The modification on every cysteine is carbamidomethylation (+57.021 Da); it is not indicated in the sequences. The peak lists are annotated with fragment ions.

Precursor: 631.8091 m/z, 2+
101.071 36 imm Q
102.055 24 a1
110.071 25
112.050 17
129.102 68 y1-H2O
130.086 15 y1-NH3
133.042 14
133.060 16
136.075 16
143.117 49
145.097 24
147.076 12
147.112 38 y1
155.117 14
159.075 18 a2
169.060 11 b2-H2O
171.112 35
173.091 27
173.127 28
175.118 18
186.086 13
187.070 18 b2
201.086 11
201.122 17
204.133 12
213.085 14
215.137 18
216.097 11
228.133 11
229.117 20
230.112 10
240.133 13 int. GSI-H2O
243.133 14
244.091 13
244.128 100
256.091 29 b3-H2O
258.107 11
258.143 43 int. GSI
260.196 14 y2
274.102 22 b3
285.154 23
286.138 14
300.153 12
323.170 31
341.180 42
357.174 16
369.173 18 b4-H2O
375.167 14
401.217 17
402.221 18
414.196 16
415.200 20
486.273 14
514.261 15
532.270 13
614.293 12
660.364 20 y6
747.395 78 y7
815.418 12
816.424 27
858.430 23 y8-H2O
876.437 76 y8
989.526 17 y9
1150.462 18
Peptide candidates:
1. EGSIESSQNALK (99%)
Theoretical neutral mass: 1261.6150 Da
Intensity explained: 39%
Protein match: Amine oxidase (LOC116296883, A0A6P8HWT9)
Protein positions: 518-529
Measured neutral mass: 1261.604 Da
Termini: one end was not made by the enzyme
Order not fixed by the main ion series: E1-G2, S7-A10

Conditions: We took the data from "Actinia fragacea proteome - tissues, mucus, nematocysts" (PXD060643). The analysed material came from Actinia fragacea. Conditions of this sample: extract: SDT buffer protein extract, trypsin digest. Enzymatic digestion was performed using trypsin. Fragmentation: HCD; instrument: Q Exactive HF.